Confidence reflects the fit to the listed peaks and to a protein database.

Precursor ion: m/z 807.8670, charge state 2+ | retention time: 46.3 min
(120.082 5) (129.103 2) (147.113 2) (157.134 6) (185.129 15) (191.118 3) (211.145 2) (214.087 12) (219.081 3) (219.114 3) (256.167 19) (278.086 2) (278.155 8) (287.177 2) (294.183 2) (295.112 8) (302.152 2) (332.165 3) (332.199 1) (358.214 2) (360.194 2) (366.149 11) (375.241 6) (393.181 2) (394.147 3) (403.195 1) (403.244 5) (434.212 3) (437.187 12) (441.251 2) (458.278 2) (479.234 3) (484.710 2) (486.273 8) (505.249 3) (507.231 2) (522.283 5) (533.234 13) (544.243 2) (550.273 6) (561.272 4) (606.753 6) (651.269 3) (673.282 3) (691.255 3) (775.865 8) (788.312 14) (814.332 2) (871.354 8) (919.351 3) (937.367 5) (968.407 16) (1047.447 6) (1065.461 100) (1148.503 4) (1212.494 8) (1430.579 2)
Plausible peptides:
1) ALAFM(ox)PPGYEEDMK [99%]
Mods: oxidation on M5
Bonds covered: 11 of 13
Measured neutral mass: 1613.719 Da
Assignments:
| m/z | ion |
|---|---|
| 120.082 | imm(F) |
| 129.103 | y1-18 |
| 147.113 | y1 |
| 157.134 | a2 |
| 185.129 | b2 |
| 191.118 | int. AF-28 |
| 219.114 | int. AF |
| 256.167 | b3 |
| 278.155 | y2 |
| 295.112 | int. FM(ox) |
| 332.199 | int. LAF |
| 366.149 | int. AFM(ox) |
| 393.181 | y3 |
| 479.234 | int. LAFM(ox) |
| 484.710 | y8^2 |
| 486.273 | b5-64 |
| 533.234 | y9^2 |
| 544.243 | int. PPGYE |
| 550.273 | b5 |
| 606.753 | y10^2 |
| 651.269 | y5 |
| 673.282 | int. PPGYEE |
| 691.255 | int. PGYEED |
| 775.865 | parent-64^2 |
| 814.332 | y6 |
| 871.354 | y7 |
| 968.407 | y8 |
| 1047.447 | y9-18 |
| 1065.461 | y9 |
| 1148.503 | y10-64 |
| 1212.494 | y10 |

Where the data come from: The specimen is from Homo sapiens. The spectra were recorded with HCD fragmentation.